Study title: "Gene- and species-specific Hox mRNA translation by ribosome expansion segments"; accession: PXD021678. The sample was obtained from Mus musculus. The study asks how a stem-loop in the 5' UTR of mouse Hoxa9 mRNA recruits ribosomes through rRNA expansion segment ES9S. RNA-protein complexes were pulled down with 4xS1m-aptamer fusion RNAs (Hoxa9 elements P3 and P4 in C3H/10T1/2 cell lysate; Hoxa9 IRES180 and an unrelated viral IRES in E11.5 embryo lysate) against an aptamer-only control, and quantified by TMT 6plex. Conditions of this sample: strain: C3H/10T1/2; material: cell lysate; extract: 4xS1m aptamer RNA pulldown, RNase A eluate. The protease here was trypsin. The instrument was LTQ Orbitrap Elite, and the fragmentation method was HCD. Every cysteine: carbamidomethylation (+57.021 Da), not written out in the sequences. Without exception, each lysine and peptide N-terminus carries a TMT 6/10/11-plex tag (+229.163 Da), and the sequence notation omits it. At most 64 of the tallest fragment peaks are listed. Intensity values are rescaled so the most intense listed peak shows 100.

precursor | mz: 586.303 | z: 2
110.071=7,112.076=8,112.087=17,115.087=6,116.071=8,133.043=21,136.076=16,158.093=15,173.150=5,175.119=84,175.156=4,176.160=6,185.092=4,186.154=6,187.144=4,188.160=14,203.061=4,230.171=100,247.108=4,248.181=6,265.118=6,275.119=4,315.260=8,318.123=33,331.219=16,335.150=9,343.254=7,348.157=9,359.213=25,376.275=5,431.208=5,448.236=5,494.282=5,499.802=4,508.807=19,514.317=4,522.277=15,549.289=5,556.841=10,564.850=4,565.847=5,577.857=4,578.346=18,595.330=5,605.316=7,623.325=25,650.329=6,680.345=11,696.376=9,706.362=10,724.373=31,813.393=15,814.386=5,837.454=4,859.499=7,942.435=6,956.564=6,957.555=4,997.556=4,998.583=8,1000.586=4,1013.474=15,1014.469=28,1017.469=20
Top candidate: EYTTICR
Confidence in the match: 99%
Close rivals: none close
Formula: C47[13C]4H83N12[15N]O16S | Calculated mass: 1170.5906 Da | Intensity explained: 61% | Cleavages seen: 6 of 6 | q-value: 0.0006 | Observed mass: 1170.591 Da
Peak assignments: 230.171 tag ion; 175.119 y1; 318.123 y2-17; 724.373 b4; 623.325 b3; 359.213 b1; 133.043 imm(C(cam)); 112.087 imm(R-17); 331.219 a1; 136.076 imm(Y); 158.093 y1-17; 522.277 b2; 813.393 y6; 706.362 b4-18; 335.150 y2; 696.376 a4; 605.316 b3-18; 650.329 y5; 265.118 internal-YT; 431.208 y3-17; 494.282 a2; 448.236 y3; 595.330 a3; 247.108 internal-YT-18; 837.454 b5